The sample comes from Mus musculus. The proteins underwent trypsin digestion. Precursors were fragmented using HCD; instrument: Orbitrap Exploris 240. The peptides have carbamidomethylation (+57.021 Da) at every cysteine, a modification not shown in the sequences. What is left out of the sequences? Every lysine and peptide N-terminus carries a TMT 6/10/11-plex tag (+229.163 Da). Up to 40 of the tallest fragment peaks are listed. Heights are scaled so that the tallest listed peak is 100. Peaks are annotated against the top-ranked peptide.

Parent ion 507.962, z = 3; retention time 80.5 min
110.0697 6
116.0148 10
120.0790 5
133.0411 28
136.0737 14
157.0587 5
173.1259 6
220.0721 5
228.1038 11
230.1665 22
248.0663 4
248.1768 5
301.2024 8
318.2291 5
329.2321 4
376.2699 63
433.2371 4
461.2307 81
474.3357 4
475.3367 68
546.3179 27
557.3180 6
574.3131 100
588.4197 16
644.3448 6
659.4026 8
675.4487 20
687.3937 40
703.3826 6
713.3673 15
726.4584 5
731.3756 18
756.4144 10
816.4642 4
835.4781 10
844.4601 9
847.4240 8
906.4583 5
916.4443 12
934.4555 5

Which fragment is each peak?
133.0411 (immonium C(cam)); 220.0721 (int(CS-CO)); 230.1665 (intact tag); 248.0663 (int(CS)); 301.2024 (b1); 376.2699 (y1); 433.2371 (a2); 461.2307 (b2); 475.3367 (y2); 546.3179 (a3); 574.3131 (b3); 588.4197 (y3); 659.4026 (a4); 675.4487 (y4); 687.3937 (b4); 835.4781 (y5); 847.4240 (b5); 906.4583 (a6); 916.4443 (b6-H2O); 934.4555 (b6)

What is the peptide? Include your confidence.
ACLLCSLVK (0.99)

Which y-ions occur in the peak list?
y1, y2, y3, y4 and y5.

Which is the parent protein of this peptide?
Transcription elongation factor SPT4-A (Supt4h1a, P63271), residues 15 to 23; the same sequence is also encoded elsewhere (other genes: 2).

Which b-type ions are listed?
b1, b2, b3, b4, b5 and b6.

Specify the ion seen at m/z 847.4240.
mz=847.4240; ion=b5; description=the first 5 residues (ACLLC), charge 1+